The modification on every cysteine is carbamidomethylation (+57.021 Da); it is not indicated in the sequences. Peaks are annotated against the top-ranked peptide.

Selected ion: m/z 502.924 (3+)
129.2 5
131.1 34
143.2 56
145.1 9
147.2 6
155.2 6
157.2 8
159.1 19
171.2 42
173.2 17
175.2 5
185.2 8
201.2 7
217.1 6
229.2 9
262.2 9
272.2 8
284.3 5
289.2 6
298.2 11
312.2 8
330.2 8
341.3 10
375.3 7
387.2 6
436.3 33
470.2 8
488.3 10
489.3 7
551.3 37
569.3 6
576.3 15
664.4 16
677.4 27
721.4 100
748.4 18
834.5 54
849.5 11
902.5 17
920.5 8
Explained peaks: y1 = 147.2, y2 = 262.2, y3 = 375.3, y5 = 576.3, y6 = 677.4, y7 = 748.4, y8 = 849.5, y9 = 920.5, b2 = 159.1, b3 = 272.2, b4 = 387.2, b5 = 488.3, y1-18 = 129.2, y9-18 = 902.5, b5-18 = 470.2, b6-18 = 569.3, a2 = 131.1
Best candidate: SALDTVATATSNLDK
Confidence in the match: 99%
Alternative assignments: none in contention
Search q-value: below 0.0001
Source protein: Uncharacterized protein (AB1Y20_020647, A0AB34JY14)
Species: Prymnesium parvum
Residues whose order the peaks leave open: S1-A2, S11-N12

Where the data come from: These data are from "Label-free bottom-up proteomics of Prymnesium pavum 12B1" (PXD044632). The biological source of the sample is Prymnesium parvum. Experimental condition: strain: 12B1; material: lyophilized cell pellet; extract: tryptic peptides (urea/SDS lysate). Enzyme used for proteolysis: trypsin. Spectra were recorded on Orbitrap Fusion using HCD fragmentation. MS2 resolution: low (0.5 m/z tolerance).